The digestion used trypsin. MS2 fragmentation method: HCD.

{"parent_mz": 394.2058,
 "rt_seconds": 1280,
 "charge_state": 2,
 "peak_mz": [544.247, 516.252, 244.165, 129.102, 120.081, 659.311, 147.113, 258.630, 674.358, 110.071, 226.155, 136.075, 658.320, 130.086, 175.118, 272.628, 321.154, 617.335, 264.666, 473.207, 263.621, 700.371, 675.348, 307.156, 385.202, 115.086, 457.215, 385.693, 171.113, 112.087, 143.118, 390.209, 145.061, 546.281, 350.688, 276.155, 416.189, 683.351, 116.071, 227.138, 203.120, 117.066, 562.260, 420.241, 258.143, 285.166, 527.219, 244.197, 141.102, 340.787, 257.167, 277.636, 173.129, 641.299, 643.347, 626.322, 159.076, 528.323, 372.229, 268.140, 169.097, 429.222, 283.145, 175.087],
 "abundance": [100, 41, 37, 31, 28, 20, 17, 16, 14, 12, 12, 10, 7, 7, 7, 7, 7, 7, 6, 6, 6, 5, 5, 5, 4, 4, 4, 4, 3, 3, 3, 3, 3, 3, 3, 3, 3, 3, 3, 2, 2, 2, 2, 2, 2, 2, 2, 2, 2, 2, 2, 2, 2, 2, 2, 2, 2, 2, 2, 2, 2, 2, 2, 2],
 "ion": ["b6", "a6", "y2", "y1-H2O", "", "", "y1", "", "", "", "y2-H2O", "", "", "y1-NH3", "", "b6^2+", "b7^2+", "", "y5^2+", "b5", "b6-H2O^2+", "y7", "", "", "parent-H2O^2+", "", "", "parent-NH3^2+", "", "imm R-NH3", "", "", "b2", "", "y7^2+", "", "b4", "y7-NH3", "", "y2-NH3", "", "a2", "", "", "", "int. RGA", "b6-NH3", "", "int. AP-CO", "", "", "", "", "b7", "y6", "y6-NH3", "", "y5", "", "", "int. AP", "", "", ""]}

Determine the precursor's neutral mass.
786.397 Da. Working: subtract the proton mass 1.00728 from the m/z, then multiply by 2.

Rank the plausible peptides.
SGDRGAPK
Certainty: very strong

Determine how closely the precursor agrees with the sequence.
The calculated m/z comes out at 394.2065, for an error of -1.7 ppm.

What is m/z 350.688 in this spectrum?
m/z 350.688 is labelled y7^2+, which refers to the last 7 residues (GDRGAPK), charge 2+.